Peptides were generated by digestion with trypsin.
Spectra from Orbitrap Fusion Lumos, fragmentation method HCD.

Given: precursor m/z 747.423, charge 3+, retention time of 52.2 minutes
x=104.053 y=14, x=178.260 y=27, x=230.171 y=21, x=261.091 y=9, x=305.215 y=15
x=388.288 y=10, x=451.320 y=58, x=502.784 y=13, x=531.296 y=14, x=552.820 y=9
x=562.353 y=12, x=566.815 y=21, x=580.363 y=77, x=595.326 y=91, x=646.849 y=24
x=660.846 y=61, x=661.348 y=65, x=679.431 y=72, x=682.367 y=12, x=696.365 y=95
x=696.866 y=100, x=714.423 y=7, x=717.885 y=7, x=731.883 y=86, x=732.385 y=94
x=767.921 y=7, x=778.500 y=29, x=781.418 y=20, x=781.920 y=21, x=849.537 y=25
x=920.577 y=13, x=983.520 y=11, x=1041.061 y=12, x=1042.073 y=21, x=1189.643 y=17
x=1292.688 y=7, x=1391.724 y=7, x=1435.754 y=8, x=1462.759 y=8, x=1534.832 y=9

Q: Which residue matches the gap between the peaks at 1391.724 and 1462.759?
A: Taking the difference yields 71.035, in agreement with alanine (A), residue mass 71.037.

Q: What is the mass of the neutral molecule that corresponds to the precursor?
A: Taking the proton mass 1.00728 off the m/z and then multiplying by 3 gives 2239.247 Da.

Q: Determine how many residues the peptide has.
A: Residues: 16.

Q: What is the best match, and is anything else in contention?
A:
- [TMTpro]-RAAQLC[Carbamidomethyl]GAGMAAVVEK[TMTpro] | 99%

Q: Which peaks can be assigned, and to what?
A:
- y1, 451.320
- y2, 580.363
- y3, 679.431
- y4, 778.500
- y5, 849.537
- y6, 920.577
- b6 2+, 502.784
- b7 2+, 531.296
- b8 2+, 566.815
- b9, 1189.643
- b9 2+, 595.326
- b10 2+, 660.846
- b11, 1391.724
- b11 2+, 696.365
- b12, 1462.759
- b12 2+, 731.883
- b13 2+, 781.418
- y2-H2O, 562.353
- b4-NH3, 714.423
- M immonium, 104.053
- tag ion, 305.215
- b10 2+ 13C, 661.348
- b11 2+ 13C, 696.866
- b12 2+ 13C, 732.385
- b13 2+ 13C, 781.920

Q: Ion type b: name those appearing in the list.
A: b6, b7, b8, b9, b10, b11, b12 and b13.